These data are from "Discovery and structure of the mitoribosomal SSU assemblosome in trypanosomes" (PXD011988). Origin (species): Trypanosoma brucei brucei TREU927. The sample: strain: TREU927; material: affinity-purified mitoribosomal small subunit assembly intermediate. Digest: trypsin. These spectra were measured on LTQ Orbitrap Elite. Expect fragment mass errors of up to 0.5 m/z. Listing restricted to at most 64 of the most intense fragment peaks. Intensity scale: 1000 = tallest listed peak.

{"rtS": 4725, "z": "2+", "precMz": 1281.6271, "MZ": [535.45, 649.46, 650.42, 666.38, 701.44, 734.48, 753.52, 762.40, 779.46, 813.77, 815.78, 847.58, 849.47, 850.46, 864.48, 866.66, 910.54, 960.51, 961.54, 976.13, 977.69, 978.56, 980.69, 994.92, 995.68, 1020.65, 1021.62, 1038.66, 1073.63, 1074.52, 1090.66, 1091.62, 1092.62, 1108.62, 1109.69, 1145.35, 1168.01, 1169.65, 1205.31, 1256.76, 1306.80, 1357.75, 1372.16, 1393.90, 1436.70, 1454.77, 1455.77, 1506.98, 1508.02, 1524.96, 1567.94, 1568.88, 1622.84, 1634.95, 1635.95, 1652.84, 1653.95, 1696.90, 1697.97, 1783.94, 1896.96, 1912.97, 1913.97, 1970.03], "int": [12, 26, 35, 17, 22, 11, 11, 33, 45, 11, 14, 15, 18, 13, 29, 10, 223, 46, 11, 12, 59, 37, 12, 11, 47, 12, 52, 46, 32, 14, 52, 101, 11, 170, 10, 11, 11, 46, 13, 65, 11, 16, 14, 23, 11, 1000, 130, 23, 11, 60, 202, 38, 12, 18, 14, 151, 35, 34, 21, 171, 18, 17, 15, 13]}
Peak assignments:
1454.77 y13
910.54 y8
1567.94 y14
1783.94 y16
1108.62 b9
1652.84 b14
1455.77 y13 isotope
1091.62 b9-NH3
1256.76 y11
1524.96 b13
977.69 b8-H2O
1090.66 b9-H2O
995.68 b8
1038.66 y9
1169.65 y10
779.46 b6
1568.88 y14 isotope
650.42 y6
1653.95 b14 isotope
1696.90 y15
762.40 b6-NH3
649.46 b5-NH3
1393.90 b12
1697.97 y15 isotope
1912.97 b16
1913.97 b16 isotope
1970.03 b17
1306.80 b11
1092.62 b9-NH3 isotope
1109.69 b9 isotope
Possible sequences:
1) NIQFYISELPTSMQPYGPMAFK (almost certain, 99%)
Elemental formula: C119H176N26O33S2
Theoretical neutral mass: 2561.2335 Da
Precursor error: +2.4 ppm
Explained intensity: 83%
Cleavages seen: 10 of 21
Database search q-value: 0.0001
Protein: Uncharacterized protein (Tb10.6k15.2640, Q38AH3)
Residues: 147-168
Organism: Trypanosoma brucei
Measured neutral mass: 2561.240 Da
Order not shown by the fragments: N1-I6, P10-T11, P15-Y16, P18-K22